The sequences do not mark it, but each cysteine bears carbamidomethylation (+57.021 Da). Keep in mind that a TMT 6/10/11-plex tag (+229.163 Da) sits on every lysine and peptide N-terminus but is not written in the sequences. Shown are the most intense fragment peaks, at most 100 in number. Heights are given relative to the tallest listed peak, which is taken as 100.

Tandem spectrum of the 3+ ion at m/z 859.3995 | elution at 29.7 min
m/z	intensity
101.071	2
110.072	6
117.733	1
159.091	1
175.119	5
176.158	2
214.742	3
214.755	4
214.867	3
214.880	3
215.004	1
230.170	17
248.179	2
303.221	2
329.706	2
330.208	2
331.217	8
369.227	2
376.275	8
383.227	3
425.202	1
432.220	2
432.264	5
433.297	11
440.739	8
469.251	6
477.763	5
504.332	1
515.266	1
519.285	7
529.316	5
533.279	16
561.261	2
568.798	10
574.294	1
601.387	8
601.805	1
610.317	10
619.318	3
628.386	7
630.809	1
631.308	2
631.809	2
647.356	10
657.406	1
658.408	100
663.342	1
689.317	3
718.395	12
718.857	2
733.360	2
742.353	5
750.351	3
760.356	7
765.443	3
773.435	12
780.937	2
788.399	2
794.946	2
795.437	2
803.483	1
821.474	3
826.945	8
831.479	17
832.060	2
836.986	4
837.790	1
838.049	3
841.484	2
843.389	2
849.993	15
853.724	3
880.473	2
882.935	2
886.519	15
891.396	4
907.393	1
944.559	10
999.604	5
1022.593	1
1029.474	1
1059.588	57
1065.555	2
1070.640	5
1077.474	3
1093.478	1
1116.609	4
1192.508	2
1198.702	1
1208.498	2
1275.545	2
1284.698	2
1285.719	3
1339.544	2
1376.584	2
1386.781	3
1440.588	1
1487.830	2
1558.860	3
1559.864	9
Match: IGEVHDGQATM(ox)DWMAQEQER
Estimated probability: 75%
Could also be: IGEVHDGQATMDWM(ox)AQEQER (confidence 20%)
Protein: Elongation factor G (fusA, A0A6P1ZH09)
Organism: Oceanidesulfovibrio marinus
Fragment ions for the leading candidate:
tag ion	230.170
b8^2	533.279
b10-18^2	610.317
b9^2	568.798
b6^2	440.739
y6	760.356
b4	628.386
imm H	110.072
b7^2	469.251
y1	175.119
y6-18	742.353
b3	529.316
y7	891.396
b12^2	750.351
b5^2	383.227
b10^2	619.318
y5	689.317
b5	765.443
y8	1077.474
p-17^3	853.724
b13^2	843.389
y3	432.220
y10-64	1275.545
y9	1192.508
b6	880.473
y4	561.261
imm Q	101.071
y11-64	1376.584
b8	1065.555
y10	1339.544
y11	1440.588
imm W	159.091

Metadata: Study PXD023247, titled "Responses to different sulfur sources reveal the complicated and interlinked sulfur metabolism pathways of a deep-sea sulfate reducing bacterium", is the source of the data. Material from Oceanidesulfovibrio marinus was analysed. Experimental condition: run type: fraction series; strain: CS1; material: cells. Digestion was done with trypsin. Instrument: Q Exactive Plus (fragmentation by HCD).